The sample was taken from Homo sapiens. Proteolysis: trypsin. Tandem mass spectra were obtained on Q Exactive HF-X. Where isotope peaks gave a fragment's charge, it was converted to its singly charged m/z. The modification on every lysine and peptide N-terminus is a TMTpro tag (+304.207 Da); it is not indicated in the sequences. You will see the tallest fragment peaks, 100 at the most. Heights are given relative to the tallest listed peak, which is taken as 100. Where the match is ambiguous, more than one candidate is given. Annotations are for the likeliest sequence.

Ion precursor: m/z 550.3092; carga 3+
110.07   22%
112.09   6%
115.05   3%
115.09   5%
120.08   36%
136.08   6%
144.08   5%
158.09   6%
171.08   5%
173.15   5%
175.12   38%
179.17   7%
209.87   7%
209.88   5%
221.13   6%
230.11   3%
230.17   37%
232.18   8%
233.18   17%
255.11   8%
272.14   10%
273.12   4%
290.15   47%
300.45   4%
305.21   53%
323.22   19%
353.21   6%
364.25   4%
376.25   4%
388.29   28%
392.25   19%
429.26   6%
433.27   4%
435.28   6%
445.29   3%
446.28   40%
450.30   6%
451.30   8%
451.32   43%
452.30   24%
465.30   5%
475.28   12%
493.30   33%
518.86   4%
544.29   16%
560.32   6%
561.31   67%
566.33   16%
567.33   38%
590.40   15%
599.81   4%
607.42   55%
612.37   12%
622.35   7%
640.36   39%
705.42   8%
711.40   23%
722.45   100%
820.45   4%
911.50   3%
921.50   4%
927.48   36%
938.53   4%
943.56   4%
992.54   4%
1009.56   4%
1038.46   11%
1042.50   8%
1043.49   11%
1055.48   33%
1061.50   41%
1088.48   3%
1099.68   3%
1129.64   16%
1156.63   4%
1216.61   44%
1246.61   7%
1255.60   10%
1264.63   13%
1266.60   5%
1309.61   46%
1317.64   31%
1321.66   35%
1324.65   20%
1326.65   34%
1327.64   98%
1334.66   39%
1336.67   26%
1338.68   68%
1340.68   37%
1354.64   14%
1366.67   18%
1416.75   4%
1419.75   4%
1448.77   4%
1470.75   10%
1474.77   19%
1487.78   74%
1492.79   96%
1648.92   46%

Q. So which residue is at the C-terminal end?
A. Lysine, written K.

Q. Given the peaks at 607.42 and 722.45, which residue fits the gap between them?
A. Spacing 115.03 -> aspartate (D), residue mass 115.03.

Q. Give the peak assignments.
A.
immonium R-NH3	112.09
immonium F	120.08
intact tag	305.21
y3-NH3^2+	353.21
a1	364.25
b1	392.25
y1	451.32
a2	465.30
b2-H2O	475.28
b2	493.30
y2-NH3	590.40
b8^2+	599.81
y2	607.42
a3	612.37
b3-H2O	622.35
b3	640.36
y3-NH3	705.42
b4	711.40
y3	722.45
y4-NH3	820.45
y5-NH3	921.50
b6	927.48
y5	938.53
y6-NH3	992.54
y6	1009.56
b7	1042.50
y7	1156.63
parent	1648.92

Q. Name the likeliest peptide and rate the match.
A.
  STFATDDRK - 0.99

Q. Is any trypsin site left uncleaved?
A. 1, on the C-terminal side of R8.

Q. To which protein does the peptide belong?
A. Enoyl-CoA hydratase, mitochondrial (ECHS1, P30084), residues 265 to 273.